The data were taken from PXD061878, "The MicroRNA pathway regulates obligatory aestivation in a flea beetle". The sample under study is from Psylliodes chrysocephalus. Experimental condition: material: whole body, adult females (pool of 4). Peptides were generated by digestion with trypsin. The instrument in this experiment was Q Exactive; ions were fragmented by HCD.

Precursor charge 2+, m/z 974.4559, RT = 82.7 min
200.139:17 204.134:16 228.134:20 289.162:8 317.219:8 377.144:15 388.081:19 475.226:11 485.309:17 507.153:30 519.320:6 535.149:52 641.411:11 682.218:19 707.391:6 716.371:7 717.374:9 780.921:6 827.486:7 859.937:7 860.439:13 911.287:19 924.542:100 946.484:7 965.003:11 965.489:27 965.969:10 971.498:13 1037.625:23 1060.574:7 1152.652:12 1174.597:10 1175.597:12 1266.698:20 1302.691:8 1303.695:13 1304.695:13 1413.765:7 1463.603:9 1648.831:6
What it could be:
* C[+39.9949]EDFFNDLPWRPAIGK - 70%
Neutral mass: 1946.897 Da
Fragment assignments:
  204.134 y_2
  317.219 y_3
  485.309 y_5
  641.411 y_6
  827.486 y_7
  924.542 y_8
  1037.625 y_9
  519.320 y_9++
  1152.652 y_10
  1266.698 y_11
  1413.765 y_12
  707.391 y_12++
  780.921 y_13++
  388.081 b_3
  535.149 b_4
  682.218 b_5
  911.287 b_7
  1463.603 b_11
  507.153 a_4
  377.144 int. FND